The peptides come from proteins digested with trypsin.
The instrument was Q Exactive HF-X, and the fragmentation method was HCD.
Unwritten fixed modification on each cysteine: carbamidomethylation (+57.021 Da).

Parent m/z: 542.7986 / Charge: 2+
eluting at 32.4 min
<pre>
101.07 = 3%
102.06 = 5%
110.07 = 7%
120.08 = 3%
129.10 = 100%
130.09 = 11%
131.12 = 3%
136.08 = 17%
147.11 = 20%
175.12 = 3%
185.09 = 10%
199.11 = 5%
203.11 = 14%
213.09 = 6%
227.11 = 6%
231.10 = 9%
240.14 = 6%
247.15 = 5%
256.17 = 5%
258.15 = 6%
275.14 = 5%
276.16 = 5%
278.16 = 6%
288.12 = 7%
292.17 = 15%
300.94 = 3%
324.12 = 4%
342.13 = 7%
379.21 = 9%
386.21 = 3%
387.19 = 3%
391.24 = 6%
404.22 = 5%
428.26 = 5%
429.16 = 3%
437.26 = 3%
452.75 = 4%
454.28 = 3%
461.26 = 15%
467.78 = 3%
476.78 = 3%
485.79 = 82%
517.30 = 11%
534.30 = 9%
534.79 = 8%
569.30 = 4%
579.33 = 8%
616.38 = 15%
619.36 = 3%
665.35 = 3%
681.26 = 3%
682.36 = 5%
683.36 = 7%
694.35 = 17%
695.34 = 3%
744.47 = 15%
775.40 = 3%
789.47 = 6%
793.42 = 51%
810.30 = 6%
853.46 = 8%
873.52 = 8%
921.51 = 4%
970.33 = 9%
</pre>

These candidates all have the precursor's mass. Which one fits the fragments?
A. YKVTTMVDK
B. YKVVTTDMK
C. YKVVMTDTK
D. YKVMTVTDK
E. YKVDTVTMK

Choice E (YKVDTVTMK). b and y ions matched in the spectrum: 7 for A, 9 for B, 7 for C, 7 for D and 11 for E.

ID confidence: firm
Labelled peaks: 129.10 [y1-H2O]; 130.09 [y1-NH3]; 136.08 [immonium Y]; 147.11 [y1]; 275.14 [b2-NH3]; 278.16 [y2]; 292.17 [b2]; 379.21 [y3]; 391.24 [b3]; 404.22 [b7++]; 452.75 [y8-NH3++]; 461.26 [y8++]; 579.33 [y5]; 694.35 [y6]; 793.42 [y7]; 921.51 [y8]